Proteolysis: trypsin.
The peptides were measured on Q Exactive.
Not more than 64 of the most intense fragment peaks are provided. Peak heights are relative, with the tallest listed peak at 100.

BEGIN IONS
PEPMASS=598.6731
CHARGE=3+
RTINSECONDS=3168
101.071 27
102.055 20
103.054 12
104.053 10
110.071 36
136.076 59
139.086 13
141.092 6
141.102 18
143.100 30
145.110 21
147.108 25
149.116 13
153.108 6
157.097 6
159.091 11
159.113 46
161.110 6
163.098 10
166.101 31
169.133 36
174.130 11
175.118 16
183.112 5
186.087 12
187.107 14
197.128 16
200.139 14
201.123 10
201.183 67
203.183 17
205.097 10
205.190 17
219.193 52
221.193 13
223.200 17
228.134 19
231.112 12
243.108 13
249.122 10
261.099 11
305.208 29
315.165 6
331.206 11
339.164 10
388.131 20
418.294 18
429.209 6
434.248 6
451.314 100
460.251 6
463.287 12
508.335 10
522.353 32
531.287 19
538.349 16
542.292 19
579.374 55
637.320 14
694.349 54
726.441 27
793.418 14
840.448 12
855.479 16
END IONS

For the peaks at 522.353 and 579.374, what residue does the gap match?
Delta = 57.021; match: glycine (G) (residue mass 57.021).

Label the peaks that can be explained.
451.314: y1 +K(+304.21), 522.353: y2 +A, 579.374: y3 +G, 726.441: y4 +F, 855.479: y5 +E, 187.107: b2 +SV, 315.165: b3 +Q, 429.209: b4 +N, 542.292: b5 +L, 840.448: b8 +ANL, 159.113: a2, 101.071: immonium Q, 102.055: immonium E, 305.208: cleaved tag

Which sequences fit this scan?
SVQNLANLVEFGAK(+304.21)
Probability: 99%

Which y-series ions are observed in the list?
y1, y2, y3, y4 and y5.

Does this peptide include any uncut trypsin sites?
Count: 0.

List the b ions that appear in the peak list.
b2, b3, b4, b5 and b8.